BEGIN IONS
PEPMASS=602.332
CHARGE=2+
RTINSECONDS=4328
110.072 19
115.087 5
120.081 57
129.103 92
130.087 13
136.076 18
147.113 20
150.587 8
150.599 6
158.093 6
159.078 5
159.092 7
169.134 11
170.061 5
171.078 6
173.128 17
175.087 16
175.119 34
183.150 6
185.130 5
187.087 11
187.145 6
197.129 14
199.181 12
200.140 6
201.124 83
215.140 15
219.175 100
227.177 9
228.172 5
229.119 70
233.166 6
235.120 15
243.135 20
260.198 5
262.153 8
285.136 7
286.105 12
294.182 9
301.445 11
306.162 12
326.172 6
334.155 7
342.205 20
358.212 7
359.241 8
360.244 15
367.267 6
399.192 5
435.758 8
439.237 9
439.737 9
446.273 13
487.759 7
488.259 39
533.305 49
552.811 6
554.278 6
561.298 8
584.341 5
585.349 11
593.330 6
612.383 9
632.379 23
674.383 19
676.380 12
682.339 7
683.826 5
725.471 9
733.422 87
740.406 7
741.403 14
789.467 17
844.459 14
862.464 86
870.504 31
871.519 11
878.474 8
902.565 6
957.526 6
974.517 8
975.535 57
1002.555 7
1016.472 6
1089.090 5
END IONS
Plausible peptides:
#1 DLLETVSALSR - firm
Mods: none
Molecular formula: C51H90N14O19
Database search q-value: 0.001
Protein match: Protein unc-13 homolog D (unc13d, A0AC58GYQ6)
Residues: 500-510
Protein's organism: Danio rerio
Measured neutral mass: 1202.649 Da
Identified fragments:
y1-NH3	158.093
y1	175.119
a2	201.124
b2	229.119
y2	262.153
b3	342.205
y3-NH3	358.212
y4	446.273
y5	533.305
b5-H2O	554.278
p-H2O++	593.330
y6	632.379
y7	733.422
y8-H2O	844.459
y8	862.464

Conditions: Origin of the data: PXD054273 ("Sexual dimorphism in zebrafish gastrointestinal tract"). The sample under study is from Danio rerio. Recorded for this sample: material: gastrointestinal tract. Digestion enzyme: trypsin. Mass spectrometer: Q Exactive HF. Fragmentation method: HCD.